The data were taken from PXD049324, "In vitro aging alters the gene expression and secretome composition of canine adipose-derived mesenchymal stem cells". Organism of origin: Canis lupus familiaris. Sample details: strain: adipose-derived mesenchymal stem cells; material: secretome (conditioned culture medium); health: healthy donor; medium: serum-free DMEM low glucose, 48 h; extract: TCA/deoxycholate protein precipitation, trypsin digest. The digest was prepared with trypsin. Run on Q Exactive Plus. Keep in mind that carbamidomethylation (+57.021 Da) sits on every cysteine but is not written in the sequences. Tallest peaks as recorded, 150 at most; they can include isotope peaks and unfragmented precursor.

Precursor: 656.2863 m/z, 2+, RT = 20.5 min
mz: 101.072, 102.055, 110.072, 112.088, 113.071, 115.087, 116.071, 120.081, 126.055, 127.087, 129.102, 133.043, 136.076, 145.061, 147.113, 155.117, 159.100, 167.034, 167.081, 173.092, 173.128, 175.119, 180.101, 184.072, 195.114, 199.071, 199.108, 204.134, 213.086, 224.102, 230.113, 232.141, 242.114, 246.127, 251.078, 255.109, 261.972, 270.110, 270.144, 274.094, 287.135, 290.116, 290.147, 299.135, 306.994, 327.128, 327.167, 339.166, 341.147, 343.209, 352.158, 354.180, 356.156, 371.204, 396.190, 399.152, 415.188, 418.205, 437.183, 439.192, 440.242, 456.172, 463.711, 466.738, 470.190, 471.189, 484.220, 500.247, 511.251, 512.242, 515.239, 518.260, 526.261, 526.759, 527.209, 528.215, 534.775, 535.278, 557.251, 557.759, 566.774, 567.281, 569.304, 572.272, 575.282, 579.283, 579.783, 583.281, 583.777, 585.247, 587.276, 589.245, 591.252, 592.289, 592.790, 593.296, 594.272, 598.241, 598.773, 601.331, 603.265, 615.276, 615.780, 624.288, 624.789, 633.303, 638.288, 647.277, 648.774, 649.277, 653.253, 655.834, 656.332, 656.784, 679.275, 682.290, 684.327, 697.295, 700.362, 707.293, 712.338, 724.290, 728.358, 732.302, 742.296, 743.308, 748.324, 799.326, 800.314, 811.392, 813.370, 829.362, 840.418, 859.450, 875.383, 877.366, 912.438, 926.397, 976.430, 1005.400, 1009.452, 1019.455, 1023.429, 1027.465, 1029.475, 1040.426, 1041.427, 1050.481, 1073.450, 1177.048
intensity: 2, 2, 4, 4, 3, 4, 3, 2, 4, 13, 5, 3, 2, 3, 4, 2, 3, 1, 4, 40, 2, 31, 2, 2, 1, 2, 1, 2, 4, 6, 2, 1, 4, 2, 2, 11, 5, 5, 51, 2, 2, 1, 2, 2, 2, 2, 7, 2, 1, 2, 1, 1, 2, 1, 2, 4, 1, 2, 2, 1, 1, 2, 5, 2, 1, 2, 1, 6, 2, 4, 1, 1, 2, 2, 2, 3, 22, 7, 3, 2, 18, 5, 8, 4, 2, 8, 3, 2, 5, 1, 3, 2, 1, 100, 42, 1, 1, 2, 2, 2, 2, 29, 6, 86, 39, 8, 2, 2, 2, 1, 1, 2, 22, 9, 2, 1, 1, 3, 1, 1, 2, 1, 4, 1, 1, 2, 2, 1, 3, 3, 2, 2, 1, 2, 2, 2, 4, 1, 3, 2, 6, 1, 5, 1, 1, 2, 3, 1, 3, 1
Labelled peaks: 102.055 (Imm-E) | 112.088 (Imm-R-NH3) | 175.119 (y1) | 255.109 (b2-NH3) | 290.147 (y2) | 299.135 (b5-H2O++) | 343.209 (a3) | 354.180 (b3-NH3) | 371.204 (b3) | 437.183 (y3) | 439.192 (y7-CH4SO++) | 471.189 (y7++) | 500.247 (b4) | 566.774 (y9-CH4SO++) | 587.276 (a5) | 598.241 (b5-NH3) | 598.773 (y9++) | 615.276 (b5) | 624.288 (p-CH4SO++) | 624.789 (p-CH4SO++ iso1) | 633.303 (y5-CH4SO) | 647.277 (p-H2O++) | 697.295 (y5) | 700.362 (a6) | 728.358 (b6) | 748.324 (y6-CH4SO) | 811.392 (b7-CH4SO) | 875.383 (b7) | 1005.400 (b8-NH3) | 1040.426 (y8) | 1073.450 (b9-CH4SO)
Top hit: DRVEDLM[Oxidation]M[Oxidation]DR (prob. 0.99)
Calculated monoisotopic mass: 1310.5595 Da; Mass error: -1.1 ppm; Cleavages seen: 9 of 9; Observed mass: 1310.558 Da